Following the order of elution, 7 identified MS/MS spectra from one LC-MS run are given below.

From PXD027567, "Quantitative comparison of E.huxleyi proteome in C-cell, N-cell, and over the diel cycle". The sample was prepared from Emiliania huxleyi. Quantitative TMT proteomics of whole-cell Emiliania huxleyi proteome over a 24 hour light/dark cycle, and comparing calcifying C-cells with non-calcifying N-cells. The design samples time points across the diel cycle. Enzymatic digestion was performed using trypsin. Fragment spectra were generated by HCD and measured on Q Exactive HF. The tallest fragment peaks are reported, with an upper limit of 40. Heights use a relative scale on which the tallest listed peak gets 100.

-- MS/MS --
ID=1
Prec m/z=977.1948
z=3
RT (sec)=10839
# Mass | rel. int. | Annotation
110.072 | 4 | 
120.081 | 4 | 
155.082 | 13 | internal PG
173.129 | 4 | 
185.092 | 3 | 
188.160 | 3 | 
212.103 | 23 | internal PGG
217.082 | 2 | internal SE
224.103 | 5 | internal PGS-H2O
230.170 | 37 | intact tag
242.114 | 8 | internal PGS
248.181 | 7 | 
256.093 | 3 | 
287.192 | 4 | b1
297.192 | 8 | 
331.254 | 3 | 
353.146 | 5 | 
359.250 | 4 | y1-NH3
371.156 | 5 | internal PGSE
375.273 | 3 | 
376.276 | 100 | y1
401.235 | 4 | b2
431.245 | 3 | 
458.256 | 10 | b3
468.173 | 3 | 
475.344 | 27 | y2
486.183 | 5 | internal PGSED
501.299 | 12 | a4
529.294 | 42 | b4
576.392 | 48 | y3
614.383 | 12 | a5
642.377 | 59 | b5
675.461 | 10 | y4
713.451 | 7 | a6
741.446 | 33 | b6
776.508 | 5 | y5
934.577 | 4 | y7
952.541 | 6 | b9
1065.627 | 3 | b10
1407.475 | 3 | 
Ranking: {"[TMT6plex]-GNGALVPGGLPGSEDSLEDGTTVTVK[TMT6plex] isolated at M+1": "near certain, 99%"}

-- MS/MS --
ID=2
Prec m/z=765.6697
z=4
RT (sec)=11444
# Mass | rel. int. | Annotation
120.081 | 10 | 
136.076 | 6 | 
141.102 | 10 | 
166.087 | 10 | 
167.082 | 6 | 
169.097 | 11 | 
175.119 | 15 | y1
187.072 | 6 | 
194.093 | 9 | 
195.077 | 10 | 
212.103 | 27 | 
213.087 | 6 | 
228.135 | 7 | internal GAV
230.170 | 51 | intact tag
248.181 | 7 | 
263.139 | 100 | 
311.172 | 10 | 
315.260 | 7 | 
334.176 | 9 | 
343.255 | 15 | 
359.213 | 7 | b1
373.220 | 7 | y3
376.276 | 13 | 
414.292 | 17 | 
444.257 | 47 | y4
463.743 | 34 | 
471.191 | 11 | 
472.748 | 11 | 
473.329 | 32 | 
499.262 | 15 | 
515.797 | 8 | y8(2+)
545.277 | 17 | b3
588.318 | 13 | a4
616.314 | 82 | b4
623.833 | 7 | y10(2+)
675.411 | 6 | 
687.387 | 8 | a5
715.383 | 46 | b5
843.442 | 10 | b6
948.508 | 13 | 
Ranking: {"[TMT6plex]-EEGAVQTASGLVVQTLSEGK[TMT6plex]GDAPTR isolated at M+1": "very likely, 85%"}

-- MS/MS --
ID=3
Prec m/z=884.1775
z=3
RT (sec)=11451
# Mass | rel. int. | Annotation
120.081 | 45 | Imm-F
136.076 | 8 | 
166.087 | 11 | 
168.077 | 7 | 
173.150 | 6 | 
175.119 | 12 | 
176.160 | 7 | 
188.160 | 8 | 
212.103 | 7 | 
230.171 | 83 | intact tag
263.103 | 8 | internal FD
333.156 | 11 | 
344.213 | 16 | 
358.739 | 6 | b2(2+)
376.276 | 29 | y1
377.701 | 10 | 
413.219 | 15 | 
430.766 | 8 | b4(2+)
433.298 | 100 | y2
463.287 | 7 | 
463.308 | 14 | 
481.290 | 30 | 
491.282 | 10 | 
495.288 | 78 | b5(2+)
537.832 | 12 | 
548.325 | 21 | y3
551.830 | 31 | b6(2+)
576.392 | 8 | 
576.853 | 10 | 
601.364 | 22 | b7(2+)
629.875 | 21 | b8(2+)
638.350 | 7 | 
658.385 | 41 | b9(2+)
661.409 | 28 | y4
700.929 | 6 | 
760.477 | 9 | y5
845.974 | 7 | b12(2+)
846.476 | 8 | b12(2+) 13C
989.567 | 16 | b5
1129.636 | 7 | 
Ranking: {"[TMT6plex]-K[TMT6plex]ESGEIVGGIFDAQVLDGK[TMT6plex] isolated at M+1": "near certain, 99%"}

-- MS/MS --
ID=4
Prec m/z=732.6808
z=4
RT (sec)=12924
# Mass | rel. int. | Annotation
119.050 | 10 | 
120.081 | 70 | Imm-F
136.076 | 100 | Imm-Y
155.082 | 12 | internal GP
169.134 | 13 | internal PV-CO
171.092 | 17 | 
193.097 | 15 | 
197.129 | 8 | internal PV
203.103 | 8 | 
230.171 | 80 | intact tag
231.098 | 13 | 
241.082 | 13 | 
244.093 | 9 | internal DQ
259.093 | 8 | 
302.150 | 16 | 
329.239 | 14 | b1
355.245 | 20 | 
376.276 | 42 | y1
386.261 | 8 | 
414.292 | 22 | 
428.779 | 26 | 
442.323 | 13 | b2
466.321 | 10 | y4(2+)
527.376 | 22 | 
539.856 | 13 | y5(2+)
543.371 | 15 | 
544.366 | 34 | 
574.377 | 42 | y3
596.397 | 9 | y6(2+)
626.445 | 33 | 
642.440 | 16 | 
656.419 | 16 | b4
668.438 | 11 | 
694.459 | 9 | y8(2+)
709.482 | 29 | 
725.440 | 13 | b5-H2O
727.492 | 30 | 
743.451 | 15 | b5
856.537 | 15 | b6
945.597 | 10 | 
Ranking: {"[TMT6plex]-VLVDSLYGYDQGPVLFK[TMT6plex]PTK[TMT6plex] isolated at M+1": "near certain, 99%"}

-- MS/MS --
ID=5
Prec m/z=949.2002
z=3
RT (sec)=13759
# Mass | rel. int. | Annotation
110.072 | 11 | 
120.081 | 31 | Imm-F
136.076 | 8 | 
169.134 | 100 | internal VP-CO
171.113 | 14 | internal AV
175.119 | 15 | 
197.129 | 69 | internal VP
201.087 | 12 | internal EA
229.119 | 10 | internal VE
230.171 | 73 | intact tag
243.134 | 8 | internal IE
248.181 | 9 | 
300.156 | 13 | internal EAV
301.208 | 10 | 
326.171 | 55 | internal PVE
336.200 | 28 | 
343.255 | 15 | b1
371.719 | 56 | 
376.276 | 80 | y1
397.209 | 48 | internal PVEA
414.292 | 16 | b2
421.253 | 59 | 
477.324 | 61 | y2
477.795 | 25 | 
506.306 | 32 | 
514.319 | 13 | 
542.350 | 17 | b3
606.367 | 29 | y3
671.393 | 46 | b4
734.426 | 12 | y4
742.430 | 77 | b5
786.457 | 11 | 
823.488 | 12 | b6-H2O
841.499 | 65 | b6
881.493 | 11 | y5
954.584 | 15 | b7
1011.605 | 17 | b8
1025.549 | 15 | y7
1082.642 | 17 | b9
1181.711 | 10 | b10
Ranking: {"[TMT6plex]-LAQEAVLGAVPVEAIEGSFQETK[TMT6plex] isolated at M+1": "near certain, 99%"}

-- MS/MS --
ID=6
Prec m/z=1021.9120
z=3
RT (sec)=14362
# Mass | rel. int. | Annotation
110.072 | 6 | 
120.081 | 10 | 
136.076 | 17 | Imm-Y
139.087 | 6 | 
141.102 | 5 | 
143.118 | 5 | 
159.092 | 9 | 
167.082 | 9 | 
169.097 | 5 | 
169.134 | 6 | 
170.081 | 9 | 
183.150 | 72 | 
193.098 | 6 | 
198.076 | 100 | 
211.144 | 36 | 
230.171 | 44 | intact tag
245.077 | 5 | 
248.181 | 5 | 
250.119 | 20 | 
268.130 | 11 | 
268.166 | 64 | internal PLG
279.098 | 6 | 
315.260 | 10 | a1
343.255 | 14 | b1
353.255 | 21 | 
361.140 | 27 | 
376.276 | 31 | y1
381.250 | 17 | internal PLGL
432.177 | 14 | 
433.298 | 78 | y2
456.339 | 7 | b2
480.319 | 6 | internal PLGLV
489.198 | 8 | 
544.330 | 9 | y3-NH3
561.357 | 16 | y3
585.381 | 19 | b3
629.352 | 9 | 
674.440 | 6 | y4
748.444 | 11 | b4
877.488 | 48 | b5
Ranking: {"[TMT6plex]-LIEYEPSTLAPLGLVVGYDELQGK[TMT6plex] isolated at M+1": "very likely, 90%"}

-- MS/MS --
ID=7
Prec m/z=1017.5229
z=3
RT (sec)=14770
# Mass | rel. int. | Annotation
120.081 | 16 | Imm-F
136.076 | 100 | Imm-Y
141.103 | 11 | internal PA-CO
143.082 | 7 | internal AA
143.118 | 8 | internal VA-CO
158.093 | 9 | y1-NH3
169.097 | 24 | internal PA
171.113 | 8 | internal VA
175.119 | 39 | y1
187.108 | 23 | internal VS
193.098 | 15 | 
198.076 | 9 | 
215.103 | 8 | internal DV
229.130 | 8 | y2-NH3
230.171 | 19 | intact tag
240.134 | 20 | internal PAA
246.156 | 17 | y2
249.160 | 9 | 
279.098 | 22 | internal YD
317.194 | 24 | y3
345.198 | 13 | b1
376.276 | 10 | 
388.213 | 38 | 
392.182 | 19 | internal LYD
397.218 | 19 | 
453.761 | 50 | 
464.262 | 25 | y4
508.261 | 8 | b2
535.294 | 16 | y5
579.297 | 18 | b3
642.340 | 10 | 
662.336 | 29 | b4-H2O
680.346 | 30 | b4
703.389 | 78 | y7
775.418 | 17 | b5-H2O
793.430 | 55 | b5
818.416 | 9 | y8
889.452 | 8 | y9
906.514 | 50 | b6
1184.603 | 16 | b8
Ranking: {"[TMT6plex]-DYATLLYDVAAVSSGYELADPAAFAAR isolated at M+1": "near certain, 99%"}